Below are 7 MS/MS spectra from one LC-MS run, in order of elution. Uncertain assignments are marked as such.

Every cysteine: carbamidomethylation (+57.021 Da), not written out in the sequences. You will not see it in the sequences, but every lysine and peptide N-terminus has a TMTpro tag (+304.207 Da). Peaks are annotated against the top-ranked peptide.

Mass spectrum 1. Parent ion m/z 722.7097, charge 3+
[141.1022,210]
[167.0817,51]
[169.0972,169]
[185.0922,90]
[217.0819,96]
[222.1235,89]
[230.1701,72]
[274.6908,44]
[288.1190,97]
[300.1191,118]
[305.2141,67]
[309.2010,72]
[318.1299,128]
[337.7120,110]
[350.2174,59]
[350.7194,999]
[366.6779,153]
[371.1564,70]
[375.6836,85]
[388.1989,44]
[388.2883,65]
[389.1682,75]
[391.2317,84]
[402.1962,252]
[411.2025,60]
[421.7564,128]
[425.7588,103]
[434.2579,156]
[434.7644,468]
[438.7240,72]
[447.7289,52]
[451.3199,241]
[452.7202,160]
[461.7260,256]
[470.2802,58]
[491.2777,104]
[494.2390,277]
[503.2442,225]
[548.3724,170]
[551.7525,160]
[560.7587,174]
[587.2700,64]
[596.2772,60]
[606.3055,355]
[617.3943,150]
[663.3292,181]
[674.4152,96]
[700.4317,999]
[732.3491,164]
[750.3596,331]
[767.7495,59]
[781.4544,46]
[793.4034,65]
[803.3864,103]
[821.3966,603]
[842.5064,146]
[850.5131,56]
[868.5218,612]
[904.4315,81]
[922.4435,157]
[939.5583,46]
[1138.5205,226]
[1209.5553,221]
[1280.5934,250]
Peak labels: 141.1022: internal-AP-CO; 167.0817: internal-S[-18.0106]P; 169.0972: internal-AP; 217.0819: internal-TD; 274.6908: y2++; 288.1190: internal-TDA; 300.1191: internal-TTD-H2O; 305.2141: intact tag; 309.2010: y3++; 318.1299: internal-TTD; 350.7194: y4-H2O++; 389.1682: internal-ATTD; 434.2579: b1; 434.7644: y6-H2O++; 451.3199: y1; 470.2802: y7-H2O++; 491.2777: b2; 548.3724: y2; 606.3055: b3; 617.3943: y3; 663.3292: b4; 700.4317: y4-H2O; 732.3491: b5-H2O; 750.3596: b5; 793.4034: a6; 803.3864: b6-H2O; 821.3966: b6; 868.5218: y6-H2O; 904.4315: b7-H2O; 922.4435: b7; 939.5583: y7-H2O; 1138.5205: b9; 1209.5553: b10; 1280.5934: b11
Top hit: EGDGSATTDAAPATS[-18.0106]PK
Estimated probability: 90%
Backbone bonds with an ion: 13 of 16
Measured neutral mass: 2165.107 Da

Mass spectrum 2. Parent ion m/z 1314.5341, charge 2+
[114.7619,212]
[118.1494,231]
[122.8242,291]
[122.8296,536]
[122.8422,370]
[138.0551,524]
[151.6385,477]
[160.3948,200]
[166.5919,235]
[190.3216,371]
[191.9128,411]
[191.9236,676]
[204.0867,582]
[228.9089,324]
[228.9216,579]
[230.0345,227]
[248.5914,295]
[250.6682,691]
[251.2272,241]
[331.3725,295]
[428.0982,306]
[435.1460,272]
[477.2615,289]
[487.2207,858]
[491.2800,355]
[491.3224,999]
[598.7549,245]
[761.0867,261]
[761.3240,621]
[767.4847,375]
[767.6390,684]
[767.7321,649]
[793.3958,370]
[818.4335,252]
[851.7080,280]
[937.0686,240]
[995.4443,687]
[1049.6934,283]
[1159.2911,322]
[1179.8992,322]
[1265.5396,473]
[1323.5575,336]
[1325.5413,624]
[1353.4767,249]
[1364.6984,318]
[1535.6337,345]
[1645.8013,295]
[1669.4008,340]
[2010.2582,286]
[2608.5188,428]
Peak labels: 793.3958: y7; 995.4443: b7; 1323.5575: y13-H3PO4; 1535.6337: b13-NH3
Top hit: ACSAGEDPNGSDSS[+79.9663]DSAFQNAR picked at isotope +1
Estimated probability: 50%
Measured neutral mass: 2627.054 Da (M+1 peak)

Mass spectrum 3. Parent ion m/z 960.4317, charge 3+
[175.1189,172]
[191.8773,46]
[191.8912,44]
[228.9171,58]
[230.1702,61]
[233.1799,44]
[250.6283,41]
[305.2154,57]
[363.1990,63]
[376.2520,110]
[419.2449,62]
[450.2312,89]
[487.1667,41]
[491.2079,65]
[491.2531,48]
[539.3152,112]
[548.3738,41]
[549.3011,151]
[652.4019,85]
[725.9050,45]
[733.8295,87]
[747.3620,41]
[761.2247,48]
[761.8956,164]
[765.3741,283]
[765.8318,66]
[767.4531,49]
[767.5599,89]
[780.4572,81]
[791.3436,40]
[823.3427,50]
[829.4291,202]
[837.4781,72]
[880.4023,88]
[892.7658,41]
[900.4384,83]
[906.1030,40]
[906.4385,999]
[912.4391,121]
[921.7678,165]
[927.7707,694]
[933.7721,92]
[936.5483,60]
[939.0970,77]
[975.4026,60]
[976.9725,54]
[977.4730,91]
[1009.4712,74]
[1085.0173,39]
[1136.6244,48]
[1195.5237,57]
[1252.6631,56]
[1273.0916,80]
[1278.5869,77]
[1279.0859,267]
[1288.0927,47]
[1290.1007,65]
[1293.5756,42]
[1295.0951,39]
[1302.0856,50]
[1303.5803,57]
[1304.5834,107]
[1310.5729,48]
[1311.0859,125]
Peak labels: 175.1189: y1; 305.2154: intact tag; 363.1990: y3; 376.2520: b1; 450.2312: y4; 539.3152: b2; 549.3011: y5; 652.4019: b3; 747.3620: y7-H2O; 761.8956: b11++; 765.3741: y7; 765.8318: y13-H3PO4++; 780.4572: b4; 823.3427: y14-H3PO4++; 837.4781: b5; 880.4023: y8; 927.7707: p-H3PO4+++; 936.5483: b6; 939.0970: p-CH4SO+++; 1136.6244: b8
Top hit: AYLQGVAEDRDYM[+15.9949]S[+79.9663]DSEVSSTR
Estimated probability: 98%
Backbone bonds with an ion: 14 of 21
Measured neutral mass: 2878.273 Da

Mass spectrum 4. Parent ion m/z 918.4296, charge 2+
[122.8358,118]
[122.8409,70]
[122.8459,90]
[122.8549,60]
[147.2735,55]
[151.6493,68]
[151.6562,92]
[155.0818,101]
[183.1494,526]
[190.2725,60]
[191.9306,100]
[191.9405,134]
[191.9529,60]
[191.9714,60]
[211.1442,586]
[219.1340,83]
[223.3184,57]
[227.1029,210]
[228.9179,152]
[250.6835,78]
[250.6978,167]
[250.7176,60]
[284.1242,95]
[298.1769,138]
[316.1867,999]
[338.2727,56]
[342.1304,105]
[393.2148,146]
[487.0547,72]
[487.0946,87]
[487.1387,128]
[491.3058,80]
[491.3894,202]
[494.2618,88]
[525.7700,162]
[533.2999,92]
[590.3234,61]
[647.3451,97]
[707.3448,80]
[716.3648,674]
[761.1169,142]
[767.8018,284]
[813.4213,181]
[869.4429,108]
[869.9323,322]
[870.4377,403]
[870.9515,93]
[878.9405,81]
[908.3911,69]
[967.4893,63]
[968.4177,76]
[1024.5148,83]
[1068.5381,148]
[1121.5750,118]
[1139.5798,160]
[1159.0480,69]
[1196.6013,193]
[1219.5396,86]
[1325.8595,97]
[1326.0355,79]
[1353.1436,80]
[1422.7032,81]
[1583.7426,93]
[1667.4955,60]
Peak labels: 219.1340: y2; 284.1242: internal-GPE; 298.1769: y3-H2O; 316.1867: y3; 533.2999: b4; 590.3234: b5; 647.3451: b6; 716.3648: b7-H3PO4; 813.4213: b8-H3PO4; 869.4429: p-H3PO4++; 870.4377: b9-H3PO4; 967.4893: b10-H3PO4; 968.4177: b9; 1068.5381: b11-H3PO4; 1139.5798: b12-H3PO4; 1196.6013: b13-H3PO4; 1219.5396: b12-H2O; 1422.7032: b15-H3PO4
Top hit: GGGGGGS[+79.9663]PGPTAGPEPLS
Estimated probability: 99%
Backbone bonds with an ion: 6 of 17
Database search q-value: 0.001
Measured neutral mass: 1834.845 Da

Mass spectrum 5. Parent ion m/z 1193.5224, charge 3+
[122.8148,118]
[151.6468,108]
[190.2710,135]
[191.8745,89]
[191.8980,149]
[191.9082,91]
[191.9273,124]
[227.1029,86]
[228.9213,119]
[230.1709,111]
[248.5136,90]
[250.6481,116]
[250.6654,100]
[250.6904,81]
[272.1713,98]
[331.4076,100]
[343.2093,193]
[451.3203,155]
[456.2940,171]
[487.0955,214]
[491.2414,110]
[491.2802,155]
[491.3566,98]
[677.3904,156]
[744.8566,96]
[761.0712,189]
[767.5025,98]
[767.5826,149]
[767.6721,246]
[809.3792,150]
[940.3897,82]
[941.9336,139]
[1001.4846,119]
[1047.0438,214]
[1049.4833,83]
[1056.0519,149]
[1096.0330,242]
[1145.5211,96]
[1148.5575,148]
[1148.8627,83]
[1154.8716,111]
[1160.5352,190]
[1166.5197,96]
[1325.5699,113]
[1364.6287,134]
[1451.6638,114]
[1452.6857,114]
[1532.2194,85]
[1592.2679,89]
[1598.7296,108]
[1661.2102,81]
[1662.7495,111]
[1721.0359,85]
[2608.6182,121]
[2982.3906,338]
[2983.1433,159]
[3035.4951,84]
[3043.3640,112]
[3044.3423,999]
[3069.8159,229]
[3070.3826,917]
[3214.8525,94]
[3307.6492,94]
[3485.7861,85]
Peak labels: 272.1713: y2; 343.2093: y3; 456.2940: y4; 677.3904: b3; 744.8566: b11-H3PO4++; 809.3792: b12-H3PO4++; 1001.4846: y9; 1148.5575: y10; 1160.5352: p-H3PO4+++; 1166.5197: b18-H3PO4++; 1364.6287: y12; 1451.6638: y13; 1598.7296: y14
Top hit: RTDSTHSSNES[+79.9663]EYTFSSEFAETEDIAPR picked at isotope +1
Estimated probability: 35%
Close rivals: RTDSTHS[+79.9663]SNESEYTFSSEFAETEDIAPR picked at isotope +1, probability 20%; RTDSTHSS[+79.9663]NESEYTFSSEFAETEDIAPR picked at isotope +1, probability 15%; RTDS[+79.9663]THSSNESEYTFSSEFAETEDIAPR picked at isotope +1, probability 10%
Positional isomers that this scan does not fully resolve.
Measured neutral mass: 3577.545 Da (M+1 peak)

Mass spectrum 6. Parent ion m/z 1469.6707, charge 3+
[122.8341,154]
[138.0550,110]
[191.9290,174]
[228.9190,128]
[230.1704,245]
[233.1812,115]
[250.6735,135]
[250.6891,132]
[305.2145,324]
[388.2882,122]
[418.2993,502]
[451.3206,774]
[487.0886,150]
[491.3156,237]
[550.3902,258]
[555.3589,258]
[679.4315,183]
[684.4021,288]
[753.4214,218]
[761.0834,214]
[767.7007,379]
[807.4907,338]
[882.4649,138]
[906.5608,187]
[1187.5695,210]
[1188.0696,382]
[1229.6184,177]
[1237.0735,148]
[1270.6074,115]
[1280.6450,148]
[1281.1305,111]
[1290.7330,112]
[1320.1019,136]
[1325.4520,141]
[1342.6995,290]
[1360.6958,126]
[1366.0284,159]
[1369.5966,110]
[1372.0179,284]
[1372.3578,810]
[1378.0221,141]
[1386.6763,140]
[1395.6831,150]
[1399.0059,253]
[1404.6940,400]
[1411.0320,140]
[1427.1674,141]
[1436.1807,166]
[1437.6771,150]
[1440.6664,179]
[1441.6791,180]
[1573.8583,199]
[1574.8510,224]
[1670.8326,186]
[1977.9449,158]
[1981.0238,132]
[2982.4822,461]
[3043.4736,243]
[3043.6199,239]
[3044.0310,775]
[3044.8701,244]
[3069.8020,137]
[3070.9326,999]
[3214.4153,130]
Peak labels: 305.2145: intact tag; 418.2993: b1; 451.3206: y1; 550.3902: y2; 555.3589: b2; 679.4315: y3; 684.4021: b3; 753.4214: b4-H3PO4; 807.4907: y4; 882.4649: b5-H3PO4; 906.5608: y5; 1229.6184: b8-H3PO4; 1290.7330: y8; 1342.6995: b9-H3PO4; 1369.5966: y20-NH3++; 1440.6664: b9; 1441.6791: b9 M+1; 1573.8583: y11; 1574.8510: y11 M+1
Top hit: LHES[+79.9663]EEAFIPDDSSQYRT[+79.9663]PS[+79.9663]PGEQQQVQEVK
Estimated probability: 30%
Close rivals: LHES[+79.9663]EEAFIPDDS[+79.9663]SQYRTPS[+79.9663]PGEQQQVQEVK, probability 15%; LHES[+79.9663]EEAFIPDDSS[+79.9663]QYRTPS[+79.9663]PGEQQQVQEVK, probability 15%; LHES[+79.9663]EEAFIPDDS[+79.9663]SQYRT[+79.9663]PSPGEQQQVQEVK, probability 5%
Positional isomers that this scan does not fully resolve.
Measured neutral mass: 4405.990 Da

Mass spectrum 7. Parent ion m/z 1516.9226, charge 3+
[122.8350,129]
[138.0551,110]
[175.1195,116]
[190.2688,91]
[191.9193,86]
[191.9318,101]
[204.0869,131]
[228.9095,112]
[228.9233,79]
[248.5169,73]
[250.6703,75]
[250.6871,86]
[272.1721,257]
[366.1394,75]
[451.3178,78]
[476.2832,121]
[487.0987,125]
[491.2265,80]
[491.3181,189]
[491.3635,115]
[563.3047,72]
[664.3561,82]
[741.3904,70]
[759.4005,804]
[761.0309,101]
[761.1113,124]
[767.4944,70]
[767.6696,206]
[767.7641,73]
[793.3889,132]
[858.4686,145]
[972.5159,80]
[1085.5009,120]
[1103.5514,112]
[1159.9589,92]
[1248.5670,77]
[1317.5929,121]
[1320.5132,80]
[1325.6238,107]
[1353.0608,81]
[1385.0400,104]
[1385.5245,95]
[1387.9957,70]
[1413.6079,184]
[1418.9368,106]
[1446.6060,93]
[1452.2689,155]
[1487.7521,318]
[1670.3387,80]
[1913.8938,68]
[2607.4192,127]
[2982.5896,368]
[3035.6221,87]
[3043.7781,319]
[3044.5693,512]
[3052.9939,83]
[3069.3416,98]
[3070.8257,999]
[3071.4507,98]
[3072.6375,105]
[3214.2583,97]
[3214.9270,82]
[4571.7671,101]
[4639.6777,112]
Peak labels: 175.1195: y1; 476.2832: y4; 563.3047: b2; 664.3561: b3; 741.3904: y7-H2O; 759.4005: y7; 793.3889: b4; 858.4686: y8; 972.5159: y9; 1085.5009: b6; 1103.5514: y10; 1248.5670: b7; 1317.5929: b8-H3PO4; 1487.7521: y14; 1913.8938: y18-H2O
Top hit: EETEYEYS[+79.9663]GS[+79.9663]EEEDDS[+79.9663]HGEEGEPSSIMNVPGESTLR
Estimated probability: 30%
Measured neutral mass: 4547.746 Da

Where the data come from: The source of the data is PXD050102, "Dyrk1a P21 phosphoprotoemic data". The origin of the sample is Mus musculus. Whole brains snap-frozen, trypsin-digested, fractionated by solid-phase extraction; phosphopeptides enriched by site-specific antibody immunoaffinity (protein A beads); LC-MS/MS on Orbitrap Fusion. Recorded for this sample: material: whole brain; time: postnatal day 21; extract: phosphopeptide immunoaffinity enrichment. Digest: trypsin. MS instrument: Orbitrap Fusion | fragmentation: HCD.